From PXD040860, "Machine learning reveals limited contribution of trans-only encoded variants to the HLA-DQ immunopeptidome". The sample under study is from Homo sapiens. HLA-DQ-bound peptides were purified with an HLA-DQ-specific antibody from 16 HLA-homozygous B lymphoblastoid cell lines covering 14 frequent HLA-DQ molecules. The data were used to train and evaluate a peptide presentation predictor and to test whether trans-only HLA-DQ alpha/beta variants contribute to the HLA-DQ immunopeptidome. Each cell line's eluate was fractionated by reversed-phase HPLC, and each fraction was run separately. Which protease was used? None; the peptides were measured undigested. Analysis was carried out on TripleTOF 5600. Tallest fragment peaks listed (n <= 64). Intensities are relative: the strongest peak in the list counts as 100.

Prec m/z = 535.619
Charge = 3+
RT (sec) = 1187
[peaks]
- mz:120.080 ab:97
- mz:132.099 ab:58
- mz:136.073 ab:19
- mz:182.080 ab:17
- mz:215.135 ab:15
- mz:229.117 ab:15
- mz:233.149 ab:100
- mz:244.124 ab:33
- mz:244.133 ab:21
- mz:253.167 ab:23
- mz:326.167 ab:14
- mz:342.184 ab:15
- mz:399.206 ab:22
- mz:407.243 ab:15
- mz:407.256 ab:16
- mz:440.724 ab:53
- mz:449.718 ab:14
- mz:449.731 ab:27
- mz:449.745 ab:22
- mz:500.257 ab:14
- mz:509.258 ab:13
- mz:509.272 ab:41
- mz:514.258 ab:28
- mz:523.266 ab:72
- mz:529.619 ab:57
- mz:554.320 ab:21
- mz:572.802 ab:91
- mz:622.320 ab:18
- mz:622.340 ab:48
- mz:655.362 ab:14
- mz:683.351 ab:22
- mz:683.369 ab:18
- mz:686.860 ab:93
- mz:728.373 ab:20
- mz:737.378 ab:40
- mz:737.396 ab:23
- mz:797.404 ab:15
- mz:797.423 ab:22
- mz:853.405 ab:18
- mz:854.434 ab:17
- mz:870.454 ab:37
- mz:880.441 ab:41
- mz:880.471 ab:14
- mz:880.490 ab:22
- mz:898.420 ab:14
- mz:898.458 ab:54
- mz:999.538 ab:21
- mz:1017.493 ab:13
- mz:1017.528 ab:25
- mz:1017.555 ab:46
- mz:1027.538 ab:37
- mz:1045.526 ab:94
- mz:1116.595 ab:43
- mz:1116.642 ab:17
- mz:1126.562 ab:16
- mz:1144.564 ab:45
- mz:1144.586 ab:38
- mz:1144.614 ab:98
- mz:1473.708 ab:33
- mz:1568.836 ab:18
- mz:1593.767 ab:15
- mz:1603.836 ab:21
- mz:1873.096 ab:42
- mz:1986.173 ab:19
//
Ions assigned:
| m/z | ion |
|---|---|
| 120.080 | imm F |
| 132.099 | y1 |
| 215.135 | y2-H2O |
| 229.117 | int. VE |
| 233.149 | y2 |
| 253.167 | b2-NH3 |
| 342.184 | b5 2+ |
| 399.206 | b6 2+ |
| 407.256 | b3 |
| 440.724 | b7-H2O 2+ |
| 449.731 | b7 2+ |
| 514.258 | b8-H2O 2+ |
| 523.266 | b8 2+ |
| 529.619 | parent-H2O 3+ |
| 554.320 | b4 |
| 572.802 | b9 2+ |
| 622.340 | b10 2+ |
| 655.362 | a5 |
| 683.369 | b5 |
| 686.860 | b11 2+ |
| 728.373 | b12-H2O 2+ |
| 737.378 | b12 2+ |
| 797.404 | b6 |
| 870.454 | a7 |
| 880.441 | b7-H2O |
| 898.458 | b7 |
| 1017.528 | a8 |
| 1027.538 | b8-H2O |
| 1045.526 | b8 |
| 1116.595 | a9 |
| 1126.562 | b9-H2O |
| 1144.586 | b9 |
Match: IRHFENTFVVETL
Probability: 99%
Alternative assignments: nothing close
PTMs: none | Monoisotopic mass: 1603.8358 Da | Intensity explained: 63% | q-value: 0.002 | Source protein: Integral membrane protein 2C (ITM2C, Q9NQX7) | Residues: 250-262 | Measured neutral mass: 1603.835 Da